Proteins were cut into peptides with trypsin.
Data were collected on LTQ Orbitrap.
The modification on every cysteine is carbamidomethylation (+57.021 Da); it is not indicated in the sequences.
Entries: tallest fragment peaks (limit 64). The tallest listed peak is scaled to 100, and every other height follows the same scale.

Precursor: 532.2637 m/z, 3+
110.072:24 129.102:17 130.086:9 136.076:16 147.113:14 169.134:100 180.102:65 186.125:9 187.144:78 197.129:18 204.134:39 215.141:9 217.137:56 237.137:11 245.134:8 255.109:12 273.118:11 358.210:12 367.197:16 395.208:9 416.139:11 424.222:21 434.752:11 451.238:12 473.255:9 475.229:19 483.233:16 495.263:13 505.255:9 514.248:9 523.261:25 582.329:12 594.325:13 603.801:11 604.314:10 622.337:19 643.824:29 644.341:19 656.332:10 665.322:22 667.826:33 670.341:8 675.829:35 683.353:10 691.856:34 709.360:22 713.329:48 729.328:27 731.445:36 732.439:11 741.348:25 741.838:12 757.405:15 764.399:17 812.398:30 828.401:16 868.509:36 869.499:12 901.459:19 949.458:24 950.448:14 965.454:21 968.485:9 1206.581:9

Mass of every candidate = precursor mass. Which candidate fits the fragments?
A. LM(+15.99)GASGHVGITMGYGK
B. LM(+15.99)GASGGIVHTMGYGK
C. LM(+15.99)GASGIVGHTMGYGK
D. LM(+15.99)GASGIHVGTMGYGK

D
The b and y ions that match come to 8 for A, 8 for B, 10 for C and 12 for D.

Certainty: fairly high, 85%
Other candidates: LMGASGIHVGTM(+15.99)GYGK - very low, 10%
Ions assigned for the first candidate:
m/z 110.072: imm H
m/z 129.102: y1-H2O
m/z 130.086: y1-NH3
m/z 136.076: imm Y
m/z 147.113: y1
m/z 186.125: y2-H2O
m/z 197.129: b2-CH4SO
m/z 204.134: y2
m/z 273.118: int GASG
m/z 367.197: y3
m/z 424.222: y4
m/z 475.229: y9^2+
m/z 523.261: y10-NH3^2+
m/z 582.329: b7-CH4SO
m/z 603.801: y12^2+
m/z 667.826: y14^2+
m/z 713.329: y7
m/z 741.348: y15^2+
m/z 812.398: y8
m/z 949.458: y9
m/z 1206.581: y12